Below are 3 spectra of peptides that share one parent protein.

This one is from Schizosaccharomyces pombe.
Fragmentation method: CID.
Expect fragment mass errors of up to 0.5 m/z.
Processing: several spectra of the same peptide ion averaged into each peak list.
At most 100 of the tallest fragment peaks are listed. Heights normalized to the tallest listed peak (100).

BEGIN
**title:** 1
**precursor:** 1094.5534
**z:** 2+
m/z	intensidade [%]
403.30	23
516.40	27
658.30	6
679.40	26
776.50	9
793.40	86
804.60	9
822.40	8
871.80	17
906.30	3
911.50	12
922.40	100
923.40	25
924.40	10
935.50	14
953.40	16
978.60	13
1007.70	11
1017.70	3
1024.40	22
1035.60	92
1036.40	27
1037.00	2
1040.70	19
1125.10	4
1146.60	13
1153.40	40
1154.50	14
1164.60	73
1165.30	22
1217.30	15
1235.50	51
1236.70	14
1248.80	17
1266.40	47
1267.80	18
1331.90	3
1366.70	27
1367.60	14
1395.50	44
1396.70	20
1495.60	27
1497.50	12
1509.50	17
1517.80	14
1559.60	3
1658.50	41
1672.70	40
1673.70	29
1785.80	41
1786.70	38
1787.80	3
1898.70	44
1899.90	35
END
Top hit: LGVLFYEMAELENYLIDR - 99%
Fragment ions: y_3 403.30; y_4 516.40; y_5 679.40; y_6 793.40; y_7 922.40; y_8 1035.60; y_9 1164.60; y_10 1235.50; y_11 1366.70; y_12 1495.60; y_13 1658.50; b_7 822.40; b_8 953.40; b_9 1024.40; b_10 1153.40; b_11 1266.40; b_12 1395.50; b_13 1509.50; b_14 1672.70; b_15 1785.80; b_16 1898.70; y_8-H2O 1017.70; y_9-H2O 1146.60; b_8-H2O 935.50; y_7 iso1 923.40; y_8 iso1 1036.40; b_10 iso1 1154.50; y_10 iso1 1236.70; y_11 iso1 1367.60; b_12 iso1 1396.70; b_14 iso1 1673.70; b_15 iso1 1786.70

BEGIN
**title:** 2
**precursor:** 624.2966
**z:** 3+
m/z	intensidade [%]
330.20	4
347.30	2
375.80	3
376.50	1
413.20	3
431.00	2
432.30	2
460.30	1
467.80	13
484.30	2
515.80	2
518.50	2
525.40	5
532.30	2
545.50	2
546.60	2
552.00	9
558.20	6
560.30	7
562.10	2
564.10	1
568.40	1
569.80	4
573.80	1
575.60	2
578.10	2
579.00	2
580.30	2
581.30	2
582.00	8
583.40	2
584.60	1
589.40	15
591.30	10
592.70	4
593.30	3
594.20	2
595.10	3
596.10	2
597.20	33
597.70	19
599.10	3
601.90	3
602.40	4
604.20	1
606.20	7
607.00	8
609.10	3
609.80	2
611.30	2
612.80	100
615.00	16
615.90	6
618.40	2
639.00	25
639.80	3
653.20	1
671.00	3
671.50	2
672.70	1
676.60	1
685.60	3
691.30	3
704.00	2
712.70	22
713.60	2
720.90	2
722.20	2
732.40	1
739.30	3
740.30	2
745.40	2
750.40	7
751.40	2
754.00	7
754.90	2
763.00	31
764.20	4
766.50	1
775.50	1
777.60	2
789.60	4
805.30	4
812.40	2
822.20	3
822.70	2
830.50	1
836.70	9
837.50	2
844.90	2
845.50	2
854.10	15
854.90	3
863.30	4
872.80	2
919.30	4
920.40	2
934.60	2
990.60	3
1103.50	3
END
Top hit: QAM[Oxidation]TFNLDALHEHAEK - 99%
Fragment ions: y_5 612.80; y_6 750.40; y_8++ 467.80; y_10++ 582.00; y_11++ 639.00; y_12++ 712.70; y_14++ 836.70; b_7 822.20; y_14-H2O+++ or b_10-H2O++ 552.00; y_13++ or b_13++ 763.00; y_6 iso1 751.40

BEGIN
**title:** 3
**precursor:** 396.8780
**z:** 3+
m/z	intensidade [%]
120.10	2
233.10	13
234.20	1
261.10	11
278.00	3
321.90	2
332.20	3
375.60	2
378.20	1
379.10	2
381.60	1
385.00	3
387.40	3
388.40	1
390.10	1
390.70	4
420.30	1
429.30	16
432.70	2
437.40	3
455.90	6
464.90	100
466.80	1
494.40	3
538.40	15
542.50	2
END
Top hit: LFAPLSHTM[Oxidation]R - 99%
Fragment ions: y_8++ 464.90; y_9++ 538.40; b_2 261.10; b_3 332.20; y_8-H2O++ 455.90; a_2 233.10; b_4 or y_7++ 429.30

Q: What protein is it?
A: Probable sphingolipid long chain base-responsive protein pil1 (pil1, O74960).

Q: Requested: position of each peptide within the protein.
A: LFAPLSHTMR (34-43), LGVLFYEMAELENYLIDR (104-121), QAMTFNLDALHEHAEK (197-212).

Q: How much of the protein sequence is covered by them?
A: Coverage = 44/351 residues = 13%.